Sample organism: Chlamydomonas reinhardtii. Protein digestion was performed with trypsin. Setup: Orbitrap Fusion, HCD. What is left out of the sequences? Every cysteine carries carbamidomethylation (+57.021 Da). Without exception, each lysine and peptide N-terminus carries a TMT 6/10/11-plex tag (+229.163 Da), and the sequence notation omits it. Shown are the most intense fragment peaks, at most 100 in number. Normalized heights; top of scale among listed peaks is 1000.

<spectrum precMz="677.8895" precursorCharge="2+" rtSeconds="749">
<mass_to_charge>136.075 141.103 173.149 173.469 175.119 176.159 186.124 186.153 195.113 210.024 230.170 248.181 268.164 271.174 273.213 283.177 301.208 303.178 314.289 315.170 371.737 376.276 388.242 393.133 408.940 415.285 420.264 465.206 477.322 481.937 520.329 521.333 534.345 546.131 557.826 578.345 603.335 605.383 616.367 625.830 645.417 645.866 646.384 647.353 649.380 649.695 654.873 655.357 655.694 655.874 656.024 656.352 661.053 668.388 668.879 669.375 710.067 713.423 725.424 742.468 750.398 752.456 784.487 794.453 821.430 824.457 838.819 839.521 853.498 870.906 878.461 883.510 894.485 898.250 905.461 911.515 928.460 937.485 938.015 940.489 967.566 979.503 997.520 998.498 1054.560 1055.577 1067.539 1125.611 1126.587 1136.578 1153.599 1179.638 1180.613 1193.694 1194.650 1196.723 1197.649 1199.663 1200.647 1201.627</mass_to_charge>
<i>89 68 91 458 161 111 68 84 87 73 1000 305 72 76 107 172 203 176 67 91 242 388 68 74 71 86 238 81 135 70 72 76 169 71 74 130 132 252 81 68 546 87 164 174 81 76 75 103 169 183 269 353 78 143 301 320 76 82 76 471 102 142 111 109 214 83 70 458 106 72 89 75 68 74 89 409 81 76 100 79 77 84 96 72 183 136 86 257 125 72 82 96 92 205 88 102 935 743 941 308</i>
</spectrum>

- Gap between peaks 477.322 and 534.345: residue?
  With a residue mass of 57.021, glycine (G) matches the gap of 57.023.

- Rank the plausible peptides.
  ASNTFAGTK
Est. probability: 99%
Close rivals: none

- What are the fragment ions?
  376.276 y1
477.322 y2
534.345 y3
605.383 y4
752.456 y5
853.498 y6
1054.560 y8
301.208 b1
388.242 b2
603.335 b4
750.398 b5
821.430 b6
878.461 b7
979.503 b8
273.213 a1
668.879 p-H2O^2
669.375 p-NH3^2
230.170 whole tag

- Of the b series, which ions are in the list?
  b1, b2, b4, b5, b6, b7 and b8.